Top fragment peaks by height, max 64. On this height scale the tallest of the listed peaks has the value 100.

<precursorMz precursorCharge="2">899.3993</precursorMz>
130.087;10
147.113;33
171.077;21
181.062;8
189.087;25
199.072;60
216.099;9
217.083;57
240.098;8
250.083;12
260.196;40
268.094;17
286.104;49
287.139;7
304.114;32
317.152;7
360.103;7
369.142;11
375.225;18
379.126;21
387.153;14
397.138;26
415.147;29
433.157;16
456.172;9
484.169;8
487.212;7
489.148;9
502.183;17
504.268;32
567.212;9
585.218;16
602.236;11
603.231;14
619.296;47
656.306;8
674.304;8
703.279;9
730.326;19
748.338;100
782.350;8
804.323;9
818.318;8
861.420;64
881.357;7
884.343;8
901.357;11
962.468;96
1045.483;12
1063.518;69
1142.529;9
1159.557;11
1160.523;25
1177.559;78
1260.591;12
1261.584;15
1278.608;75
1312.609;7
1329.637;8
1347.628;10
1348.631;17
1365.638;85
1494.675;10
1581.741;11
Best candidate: ESSESTNTTIEDEDIK - 99%
Mods: none; Calculated mass: 1796.7800 Da; Cleavages seen: 14 of 15; Taxon: Danio rerio; Order not shown by the fragments: E1-S2
Fragment annotation: y(1)-NH3 (130.087), y(1) (147.113), a(2) (189.087), b(2)-H2O (199.072), internal TN (216.099), b(2) (217.083), y(2) (260.196), b(3)-H2O (286.104), b(3) (304.114), internal DED (360.103), y(3) (375.225), b(4)-H2O (415.147), b(4) (433.157), internal EDED (489.148), b(5)-H2O (502.183), y(4) (504.268), b(6)-H2O (603.231), y(5) (619.296), y(6)-H2O (730.326), y(6) (748.338), y(14)-H2O^2+ (782.350), b(8)-H2O (818.318), y(7) (861.420), y(8) (962.468), y(9) (1063.518), y(10)-H2O (1159.557), y(10)-NH3 (1160.523), y(10) (1177.559), y(11)-H2O (1260.591), y(11)-NH3 (1261.584), y(11) (1278.608), y(12)-H2O (1347.628), y(12) (1365.638), y(13) (1494.675)

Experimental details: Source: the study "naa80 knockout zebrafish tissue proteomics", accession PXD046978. The sample was taken from Danio rerio. Conditions of this sample: material: gut; genotype: wild type. Proteins were digested with trypsin. Fragmentation by HCD; spectra measured on Orbitrap Exploris 480.